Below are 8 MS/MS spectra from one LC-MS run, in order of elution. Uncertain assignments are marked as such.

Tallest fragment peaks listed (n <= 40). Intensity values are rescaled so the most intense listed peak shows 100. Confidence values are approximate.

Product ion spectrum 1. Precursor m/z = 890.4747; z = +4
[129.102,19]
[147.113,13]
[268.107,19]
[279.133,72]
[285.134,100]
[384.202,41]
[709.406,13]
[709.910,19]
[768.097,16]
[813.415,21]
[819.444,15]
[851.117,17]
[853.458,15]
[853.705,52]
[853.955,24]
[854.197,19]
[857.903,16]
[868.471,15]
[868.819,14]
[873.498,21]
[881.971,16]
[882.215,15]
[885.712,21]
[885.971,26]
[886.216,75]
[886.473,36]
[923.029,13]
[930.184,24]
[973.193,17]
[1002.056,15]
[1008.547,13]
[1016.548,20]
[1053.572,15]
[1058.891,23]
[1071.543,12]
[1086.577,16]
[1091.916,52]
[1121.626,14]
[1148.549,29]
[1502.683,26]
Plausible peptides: {"FHVEEEGKGKDASGNKVKAEPAKIEAFRASLSK picked at isotope +1": 0.80, "FHVEEEGKGKDASGN[Deamidated]KVKAEPAKIEAFRASLSK": 0.05}
Fragment assignments, taking the likeliest candidate: 129.102: y1-H2O, 147.113: y1, 285.134: b2, 384.202: b3, 709.406: y13^2, 709.910: y13^2 isotope, 768.097: y22^3, 853.458: y32^4, 853.705: y32^4 isotope, 853.955: y32^4 2nd isotope, 873.498: y16^2, 885.712: precursor-H2O^4, 885.971: precursor-NH3^4, 886.216: precursor-NH3^4 isotope, 886.473: precursor-NH3^4 2nd isotope, 923.029: y17^2, 1008.547: y9, 1058.891: y30^3, 1091.916: y31^3, 1121.626: y10

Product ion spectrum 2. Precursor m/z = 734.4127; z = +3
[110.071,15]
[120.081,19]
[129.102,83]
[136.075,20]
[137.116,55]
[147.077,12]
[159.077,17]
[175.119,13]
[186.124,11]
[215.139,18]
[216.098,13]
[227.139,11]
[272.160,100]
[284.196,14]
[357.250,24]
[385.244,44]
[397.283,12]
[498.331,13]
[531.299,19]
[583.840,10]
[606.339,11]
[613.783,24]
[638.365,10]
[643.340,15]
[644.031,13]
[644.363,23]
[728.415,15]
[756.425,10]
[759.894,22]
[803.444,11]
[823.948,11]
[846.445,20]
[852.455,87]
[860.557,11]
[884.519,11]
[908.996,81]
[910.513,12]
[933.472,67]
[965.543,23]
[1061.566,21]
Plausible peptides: {"TGLIIGKGGETIKSISQQSGAR": 0.99}
Fragment assignments: 159.077: b2, 175.119: y1, 186.124: int. GK, 215.139: int. TI, 216.098: int. SQ, 272.160: b3, 284.196: int. GLI, 357.250: a4, 385.244: b4, 397.283: int. GLII, 498.331: b5, 638.365: y12^2, 644.031: y19^3, 644.363: y19^3 isotope, 728.415: precursor-H2O^3, 759.894: y15^2, 823.948: y16^2, 846.445: y8, 852.455: y17^2, 908.996: y18^2, 933.472: y9, 965.543: y19^2, 1061.566: y10

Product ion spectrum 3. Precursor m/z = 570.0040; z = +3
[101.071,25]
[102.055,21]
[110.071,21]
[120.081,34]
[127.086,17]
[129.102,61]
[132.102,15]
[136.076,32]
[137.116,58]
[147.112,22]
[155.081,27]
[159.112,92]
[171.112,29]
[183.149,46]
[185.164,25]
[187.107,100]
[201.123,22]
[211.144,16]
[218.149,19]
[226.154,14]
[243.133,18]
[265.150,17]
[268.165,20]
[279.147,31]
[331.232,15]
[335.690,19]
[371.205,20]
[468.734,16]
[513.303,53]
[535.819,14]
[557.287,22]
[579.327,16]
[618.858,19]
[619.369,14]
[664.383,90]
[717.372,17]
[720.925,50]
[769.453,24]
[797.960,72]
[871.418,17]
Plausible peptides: {"IGPLGLSPKKVGDDIAK": 0.99}
Fragment assignments: 129.102: y1-H2O, 147.112: y1, 171.112: b2, 201.123: y2-NH3, 218.149: y2, 268.165: b3, 331.232: y3, 513.303: y15^3, 535.819: y10^2, 579.327: y11^2, 664.383: y13^2, 717.372: y7, 720.925: y14^2, 769.453: y15^2, 797.960: y16^2

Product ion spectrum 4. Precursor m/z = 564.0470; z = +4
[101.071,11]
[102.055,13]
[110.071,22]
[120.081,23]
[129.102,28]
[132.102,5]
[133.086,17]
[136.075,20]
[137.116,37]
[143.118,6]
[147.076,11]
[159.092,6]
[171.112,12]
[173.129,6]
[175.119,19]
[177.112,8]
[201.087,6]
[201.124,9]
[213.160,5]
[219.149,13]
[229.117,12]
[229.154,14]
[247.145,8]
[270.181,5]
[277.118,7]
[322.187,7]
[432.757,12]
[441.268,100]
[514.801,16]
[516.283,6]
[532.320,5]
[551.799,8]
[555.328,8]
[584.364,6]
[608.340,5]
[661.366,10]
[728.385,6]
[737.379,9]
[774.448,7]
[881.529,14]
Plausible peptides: {"QKHSQAVEELAEQLEQTKR picked at isotope +1": 0.90}
Fragment assignments: 101.071: a1, 102.055: immonium E, 110.071: immonium H, 120.081: b2-H2O^2, 175.119: y1, 516.283: y8^2, 532.320: y4, 551.799: y9^2, 608.340: y10^2, 661.366: y5, 728.385: y12-H2O^2, 737.379: y12^2, 774.448: y6

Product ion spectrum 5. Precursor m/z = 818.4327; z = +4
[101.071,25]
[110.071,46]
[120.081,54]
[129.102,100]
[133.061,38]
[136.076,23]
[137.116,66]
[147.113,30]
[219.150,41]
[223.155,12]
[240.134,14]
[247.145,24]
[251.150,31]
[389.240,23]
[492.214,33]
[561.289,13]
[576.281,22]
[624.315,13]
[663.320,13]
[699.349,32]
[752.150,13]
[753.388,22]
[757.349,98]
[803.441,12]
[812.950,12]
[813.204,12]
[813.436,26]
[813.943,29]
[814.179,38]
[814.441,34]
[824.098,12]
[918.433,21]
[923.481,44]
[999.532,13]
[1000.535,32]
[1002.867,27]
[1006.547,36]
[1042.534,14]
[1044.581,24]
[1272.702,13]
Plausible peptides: {"VFQKYTKYSKHDMN[Deamidated]KVLDLELKGDIEK": 0.65, "VFQ[Deamidated]KYTKYSKHDMNKVLDLELKGDIEK": 0.20}
Fragment assignments, taking the likeliest candidate: 101.071: immonium Q, 110.071: immonium H, 120.081: immonium F, 129.102: y1-H2O, 136.076: immonium Y, 147.113: y1, 219.150: a2, 247.145: b2, 389.240: y3, 561.289: y5, 814.179: precursor-NH3^4, 923.481: y23^3, 1272.702: y11

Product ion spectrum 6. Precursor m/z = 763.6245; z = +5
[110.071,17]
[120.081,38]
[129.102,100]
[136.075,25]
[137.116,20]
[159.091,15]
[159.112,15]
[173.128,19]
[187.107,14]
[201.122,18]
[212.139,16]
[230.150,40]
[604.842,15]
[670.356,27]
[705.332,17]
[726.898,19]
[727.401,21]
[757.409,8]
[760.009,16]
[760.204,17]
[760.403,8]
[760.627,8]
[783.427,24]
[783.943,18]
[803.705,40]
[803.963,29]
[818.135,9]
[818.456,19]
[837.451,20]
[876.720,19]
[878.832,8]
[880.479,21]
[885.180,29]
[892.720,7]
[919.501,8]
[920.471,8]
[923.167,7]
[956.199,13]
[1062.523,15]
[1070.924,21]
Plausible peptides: {"TKSTGGAPTFNVTVTKTDKTLVLLMGKEGVHGGLINK picked at isotope +1": 0.60}
Fragment assignments: 110.071: immonium H, 120.081: immonium F, 129.102: y1-H2O, 212.139: b2-H2O, 230.150: b2, 604.842: y12^2, 670.356: y13^2, 726.898: y14^2, 727.401: y14^2 isotope, 760.009: precursor-NH3^5, 760.204: precursor-NH3^5 isotope, 760.403: precursor-NH3^5 2nd isotope, 818.135: y23^3, 837.451: b17-H2O^2, 1062.523: b11, 1070.924: y30^3

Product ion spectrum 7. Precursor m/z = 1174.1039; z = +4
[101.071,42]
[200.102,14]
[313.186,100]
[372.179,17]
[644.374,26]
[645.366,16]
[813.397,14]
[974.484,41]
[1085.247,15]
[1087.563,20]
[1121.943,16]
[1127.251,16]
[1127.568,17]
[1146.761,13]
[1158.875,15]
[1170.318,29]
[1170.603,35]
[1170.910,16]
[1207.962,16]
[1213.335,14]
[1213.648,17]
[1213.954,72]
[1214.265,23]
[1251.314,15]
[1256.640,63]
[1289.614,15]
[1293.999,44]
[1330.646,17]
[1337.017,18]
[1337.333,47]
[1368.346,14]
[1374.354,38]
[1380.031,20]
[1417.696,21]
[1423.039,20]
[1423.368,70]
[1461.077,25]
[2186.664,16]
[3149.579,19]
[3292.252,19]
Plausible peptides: {"IAQLEEELEEEQGNTELINDRLKKANLQIDQINTDLNLER picked at isotope +1": 0.75}
Fragment assignments: 101.071: immonium Q, 313.186: b3, 644.374: y5, 813.397: b7, 974.484: y8, 1087.563: y9, 1127.251: y29^3, 1293.999: y33^3, 1330.646: y11, 1337.017: y34^3, 1380.031: y35^3, 1423.039: y36^3, 1423.368: y36^3 isotope

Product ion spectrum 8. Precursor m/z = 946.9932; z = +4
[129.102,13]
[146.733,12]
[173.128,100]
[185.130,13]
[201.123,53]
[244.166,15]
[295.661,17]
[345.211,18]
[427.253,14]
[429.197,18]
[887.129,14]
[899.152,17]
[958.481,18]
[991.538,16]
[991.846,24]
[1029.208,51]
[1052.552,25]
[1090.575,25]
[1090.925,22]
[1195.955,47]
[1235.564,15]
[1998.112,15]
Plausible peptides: {"SLADELALVDVLEDKLKGEMMDLQHGSLFLQTPK picked at isotope +1": 0.35, "SLADELALVDVLEDKLKGEMMDLQHGSLFLQ[Deamidated]TPK": 0.20}
Fragment assignments, taking the likeliest candidate: 129.102: y1-H2O, 173.128: a2, 201.123: b2, 244.166: y2, 345.211: y3, 427.253: int. ELAL, 429.197: int. LADE, 1052.552: y28^3

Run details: Sampled organism(s): Homo sapiens. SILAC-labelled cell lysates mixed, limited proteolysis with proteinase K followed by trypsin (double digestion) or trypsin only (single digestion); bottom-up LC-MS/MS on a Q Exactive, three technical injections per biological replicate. The sample: material: cell lysate; method: SILAC, Q Exactive; silac pair: MCF-10A vs MCF-7. The protease used was trypsin. Frag. method: HCD.